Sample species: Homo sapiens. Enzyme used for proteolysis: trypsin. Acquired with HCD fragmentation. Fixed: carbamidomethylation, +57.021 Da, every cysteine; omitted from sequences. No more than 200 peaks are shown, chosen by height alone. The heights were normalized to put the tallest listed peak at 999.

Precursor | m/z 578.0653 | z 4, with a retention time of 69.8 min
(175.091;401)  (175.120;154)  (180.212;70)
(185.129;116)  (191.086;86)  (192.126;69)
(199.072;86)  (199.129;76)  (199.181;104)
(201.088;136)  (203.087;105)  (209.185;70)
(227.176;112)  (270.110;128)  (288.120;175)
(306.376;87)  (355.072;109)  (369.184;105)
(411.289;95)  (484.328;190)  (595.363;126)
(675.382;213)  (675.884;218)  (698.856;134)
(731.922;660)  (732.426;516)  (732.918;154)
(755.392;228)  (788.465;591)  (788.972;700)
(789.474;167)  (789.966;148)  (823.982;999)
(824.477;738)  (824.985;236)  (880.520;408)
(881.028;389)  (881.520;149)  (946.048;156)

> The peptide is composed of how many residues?
Its length is 20 residues.

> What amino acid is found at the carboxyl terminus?
The residue is arginine (R).

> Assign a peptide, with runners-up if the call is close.
#1 MAESMLAILCHILRGEPVIR [0.99]

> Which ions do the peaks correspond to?
823.982 → y14^2
824.477 → y14^2 13C
788.972 → y13^2 13C
731.922 → y12^2
788.465 → y13^2
732.426 → y12^2 13C
880.520 → y15^2
175.091 → a2
881.028 → y15^2 13C
824.985 → y14^2 13C2
675.884 → y11^2 13C
675.382 → y11^2
484.328 → y4
288.120 → int. AES
789.474 → y13^2 13C2
946.048 → y16^2
175.120 → y1
201.088 → int. AE
270.110 → int. AES-H2O
595.363 → y10^2
185.129 → int. LA
227.176 → int. IL
203.087 → b2
199.181 → int. IL-CO